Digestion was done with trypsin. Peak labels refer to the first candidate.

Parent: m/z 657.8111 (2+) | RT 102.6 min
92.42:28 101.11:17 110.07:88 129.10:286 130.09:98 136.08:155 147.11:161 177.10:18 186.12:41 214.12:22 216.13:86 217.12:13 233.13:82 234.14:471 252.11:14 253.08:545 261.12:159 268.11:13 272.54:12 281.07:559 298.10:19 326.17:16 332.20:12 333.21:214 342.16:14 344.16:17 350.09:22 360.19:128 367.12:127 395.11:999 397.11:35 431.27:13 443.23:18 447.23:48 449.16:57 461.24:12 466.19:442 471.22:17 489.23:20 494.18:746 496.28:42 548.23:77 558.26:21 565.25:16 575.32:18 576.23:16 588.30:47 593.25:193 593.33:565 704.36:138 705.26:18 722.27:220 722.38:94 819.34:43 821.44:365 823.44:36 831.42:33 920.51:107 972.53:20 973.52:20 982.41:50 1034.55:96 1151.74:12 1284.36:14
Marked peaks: y1 147.11 | y2 234.14 | y3 333.21 | y4 496.28 | y5 593.33 | y7 821.44 | y8 920.51 | y9 1034.55 | b2 281.07 | b3 395.11 | b4 494.18 | b5 593.25 | b7 819.34 | b8 982.41 | y1-H2O 129.10 | y1-NH3 130.09 | y2-H2O 216.13 | y2-NH3 217.12 | y5-H2O 575.32 | y6-H2O 704.36 | a2 253.08 | a3 367.12 | a4 466.19 | a5 565.25 | NV-CO internal 186.12 | NV internal 214.12 | PY-CO internal 233.13 | HN internal 252.11 | PY internal 261.12 | VEP internal 326.17 | PYV internal 360.19 | PYVS internal 447.23 | VEPY internal 489.23 | K immonium 101.11 | H immonium 110.07 | Y immonium 136.08
Putative peptide: C[Pyro-carbamidomethyl]HNVVEPYVSK (more likely than not)
Observed mass: 1313.608 Da